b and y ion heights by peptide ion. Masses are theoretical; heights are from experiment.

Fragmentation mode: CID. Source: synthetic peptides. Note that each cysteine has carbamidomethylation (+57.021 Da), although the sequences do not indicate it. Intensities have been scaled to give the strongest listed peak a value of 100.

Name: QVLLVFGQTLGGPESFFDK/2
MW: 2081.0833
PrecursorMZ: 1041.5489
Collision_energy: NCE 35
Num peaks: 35
341.2183 4 b3
409.2082 9 y3
454.3024 6 b4
553.3708 9 b5
556.2766 9 y4
643.3086 11 y5
700.4392 7 b6
757.4607 3 b7
765.3672 3 y14^2
772.3512 2 y6
814.9014 2 y15^2
869.4039 21 y7
871.4434 4 y16^2
885.5193 8 b8
926.4254 60 y8
927.9855 28 y17^2
977.5197 4 y18^2
983.4469 100 y9
986.5670 13 b9
1096.5310 27 y10
1099.6510 18 b10
1156.6725 23 b11
1197.5786 30 y11
1213.6940 8 b12
1325.6372 9 y12
1382.6587 44 y13
1439.7893 6 b14
1526.8213 6 b15
1529.7271 46 y14
1628.7955 15 y15
1673.8898 4 b16
1741.8795 5 y16
1820.9581 4 b17
1854.9636 3 y17
1935.9851 3 b18

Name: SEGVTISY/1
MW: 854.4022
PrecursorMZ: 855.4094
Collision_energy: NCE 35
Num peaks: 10
269.1132 8 y2
274.1034 8 b3
373.1718 6 b4
382.1973 3 y3
474.2195 17 b5
483.2449 16 y4
582.3134 3 y5
587.3035 100 b6
639.3348 11 y6
674.3356 81 b7

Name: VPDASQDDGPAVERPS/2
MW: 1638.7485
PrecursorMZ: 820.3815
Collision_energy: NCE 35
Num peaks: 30
312.1554 6 b3
359.2037 18 y3
383.1925 7 b4
464.2302 2 y9^2
470.2245 8 b5
488.2463 53 y4
587.3148 35 y5
598.2831 10 b6
658.3519 5 y6
664.8075 3 y13^2
713.3101 32 b7
719.3339 46 b14^2
722.3210 3 y14^2
755.4046 28 y7
767.8602 9 b15^2
770.8474 100 y15^2
812.4261 82 y8
828.3370 25 b8
885.3585 5 b9
927.4531 38 y9
982.4113 2 b10
1042.4800 33 y10
1053.4484 16 b11
1152.5167 24 b12
1170.5386 14 y11
1257.5706 22 y12
1281.5593 12 b13
1328.6077 12 y13
1437.6605 8 b14
1443.6346 9 y14

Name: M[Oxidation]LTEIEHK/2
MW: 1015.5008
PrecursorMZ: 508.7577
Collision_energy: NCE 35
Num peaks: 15
147.1128 2 y1
261.1267 36 b2
284.1717 19 y2
362.1744 10 b3
378.6980 8 y6^2
413.2143 14 y3
435.7049 6 b7^2
491.2170 35 b4
526.2984 16 y4
604.3011 5 b5
655.3409 26 y5
733.3437 8 b6
756.3887 100 y6
869.4727 5 y7
870.4026 14 b7

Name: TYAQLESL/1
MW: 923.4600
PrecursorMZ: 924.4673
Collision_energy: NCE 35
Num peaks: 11
265.1183 2 b2
336.1554 5 b3
348.1765 1 y3
461.2606 6 y4
464.2140 14 b4
577.2980 42 b5
589.3192 13 y5
660.3563 28 y6
706.3406 100 b6
793.3727 65 b7
823.4196 2 y7

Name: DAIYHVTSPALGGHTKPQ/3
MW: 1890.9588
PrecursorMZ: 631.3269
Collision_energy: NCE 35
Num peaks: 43
237.1396 3 y4^2
244.1292 25 y2
300.1554 15 b3
305.6690 8 y5^2
334.1797 7 y6^2
362.6905 13 y7^2
372.2242 7 y3
400.7005 7 b7^2
419.2325 11 y8^2
454.7511 2 y9^2
463.2187 7 b4
473.2718 16 y4
492.7429 3 b9^2
503.2774 36 y10^2
528.2615 7 b10^2
546.7935 11 y11^2
584.8035 8 b11^2
597.3173 69 y12^2
600.2776 31 b5
610.3307 26 y5
613.3142 26 b12^2
646.8515 30 y13^2
667.3522 100 y6
699.3461 51 b6
710.3544 10 b14^2
715.3810 85 y14^2
724.3737 43 y7
760.8782 21 b15^2
796.9126 48 y15^2
800.3937 10 b7
824.9257 33 b16^2
837.4577 10 y8
853.4547 7 y16^2
873.4521 23 b17^2
887.4258 8 b8
908.4948 3 y9
1005.5476 7 y10
1055.5156 18 b10
1092.5796 3 y11
1168.5997 5 b11
1193.6273 7 y12
1225.6212 2 b12
1282.6426 3 b13

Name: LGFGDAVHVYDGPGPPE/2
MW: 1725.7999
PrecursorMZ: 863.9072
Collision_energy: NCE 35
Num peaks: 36
245.1132 5 y2
342.1660 70 y3
399.1874 9 y4
490.2296 9 b5
496.2402 38 y5
530.2665 2 b10^2
553.2617 61 y6
561.2667 3 b6
587.7800 2 b11^2
616.2908 2 b12^2
619.2960 4 y12^2
660.3351 12 b7
664.8171 2 b13^2
668.2886 26 y7
676.8095 2 y13^2
693.3279 10 b14^2
705.3203 6 y14^2
741.8542 32 b15^2
778.8544 7 y15^2
790.3806 31 b16^2
797.3940 25 b8
807.3652 8 y16^2
831.3519 47 y8
896.4625 59 b9
930.4203 19 y9
1059.5258 61 b10
1067.4792 44 y10
1166.5476 11 y11
1174.5527 100 b11
1231.5742 63 b12
1237.5848 15 y12
1328.6270 7 b13
1352.6117 3 y13
1385.6484 90 b14
1409.6332 4 y14
1482.7012 10 b15

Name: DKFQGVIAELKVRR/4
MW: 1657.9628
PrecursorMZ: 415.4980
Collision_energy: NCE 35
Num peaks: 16
288.6425 2 b5^2
291.1873 3 y7^3
328.8819 21 y8^3
336.2374 4 y5^2
338.1767 3 b6^2
361.9048 3 y9^3
380.9119 4 y10^3
400.7587 10 y6^2
436.2773 50 y7^2
472.6209 7 y12^3
492.8193 100 y8^2
519.2562 2 b4
542.3535 4 y9^2
570.8642 5 y10^2
576.2776 10 b5
675.3461 8 b6

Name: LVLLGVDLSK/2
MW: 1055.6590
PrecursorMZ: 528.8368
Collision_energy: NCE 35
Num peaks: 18
213.1598 33 b2
234.1448 2 y2
281.1658 4 y5^2
326.2438 33 b3
347.2289 2 y3
422.7606 18 y8^2
439.3279 30 b4
462.2558 8 y4
496.3493 5 b5
561.3243 9 y5
595.4178 6 b6
618.3457 88 y6
710.4447 2 b7
731.4298 37 y7
823.5287 3 b8
844.5139 100 y8
910.5608 2 b9
943.5823 2 y9

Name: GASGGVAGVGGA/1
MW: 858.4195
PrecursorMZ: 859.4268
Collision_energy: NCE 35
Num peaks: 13
360.1878 2 y5
429.2092 3 b6
431.2249 20 y6
500.2463 15 b7
530.2933 2 y7
557.2678 14 b8
587.3148 5 y8
644.3362 9 y9
656.3362 100 b9
713.3577 37 b10
731.3682 23 y10
770.3792 24 b11
802.4053 5 y11

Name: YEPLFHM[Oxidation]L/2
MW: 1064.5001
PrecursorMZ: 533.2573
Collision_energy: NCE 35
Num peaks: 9
293.1132 49 b2
387.2044 60 y6^2
416.1962 3 y3
467.7100 8 b7^2
503.2500 2 b4
563.2646 4 y4
650.3184 2 b5
676.3487 1 y5
773.4014 100 y6

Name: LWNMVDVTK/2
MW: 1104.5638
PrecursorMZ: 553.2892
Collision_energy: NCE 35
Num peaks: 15
248.1605 3 y2
300.1707 33 b2
347.2289 4 y3
414.2136 10 b3
462.2558 9 y4
496.7471 6 y8^2
545.2541 3 b4
561.3243 14 y5
644.3225 4 b5
692.3647 17 y6
759.3494 3 b6
806.4077 100 y7
858.4178 2 b7
959.4655 2 b8
992.4870 5 y8